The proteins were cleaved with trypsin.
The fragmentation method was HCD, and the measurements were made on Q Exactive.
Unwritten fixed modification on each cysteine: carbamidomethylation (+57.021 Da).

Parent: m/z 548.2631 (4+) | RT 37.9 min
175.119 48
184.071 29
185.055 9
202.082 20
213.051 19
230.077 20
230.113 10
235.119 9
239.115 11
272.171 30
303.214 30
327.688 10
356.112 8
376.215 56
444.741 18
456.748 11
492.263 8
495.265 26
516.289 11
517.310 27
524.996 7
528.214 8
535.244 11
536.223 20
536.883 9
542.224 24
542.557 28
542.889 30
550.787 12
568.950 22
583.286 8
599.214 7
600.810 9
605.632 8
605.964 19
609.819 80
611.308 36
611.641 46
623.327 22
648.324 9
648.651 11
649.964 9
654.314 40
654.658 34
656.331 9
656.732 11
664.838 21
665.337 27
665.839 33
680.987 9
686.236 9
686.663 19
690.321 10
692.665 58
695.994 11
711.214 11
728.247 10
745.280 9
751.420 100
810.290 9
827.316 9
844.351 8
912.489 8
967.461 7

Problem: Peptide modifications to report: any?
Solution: Negative.

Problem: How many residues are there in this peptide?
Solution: 18 residues in total.

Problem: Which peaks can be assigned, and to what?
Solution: 303.214 y2, 517.310 y4, 327.688 y5++, 751.420 y6, 376.215 y6++, 444.741 y7++, 495.265 y8++, 609.819 y10++, 611.308 y15+++, 692.665 y17+++, 230.077 b2, 745.280 b6, 844.351 b7, 550.787 y9-NH3++, 600.810 y10-H2O++, 664.838 y11-H2O++, 665.337 y11-NH3++, 213.051 b2-NH3, 728.247 b6-NH3, 827.316 b7-NH3, 202.082 a2, 230.113 internal-QT, 235.119 internal-HP, 239.115 internal-TH, 611.641 y15+++ M+1, 665.839 y11-NH3++ M+1

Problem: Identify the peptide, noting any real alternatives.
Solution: NDEDRDVQTQTHPHVDRK
Confidence: 0.99

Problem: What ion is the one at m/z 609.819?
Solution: At m/z 609.819: y10++, corresponding to the last 10 residues (TQTHPHVDRK), charge 2+.

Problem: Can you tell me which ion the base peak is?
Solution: The signal at m/z 751.420 corresponds to y6, namely the last 6 residues (PHVDRK), charge 1+.

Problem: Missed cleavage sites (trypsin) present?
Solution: The peptide has 2, after R5 and R17.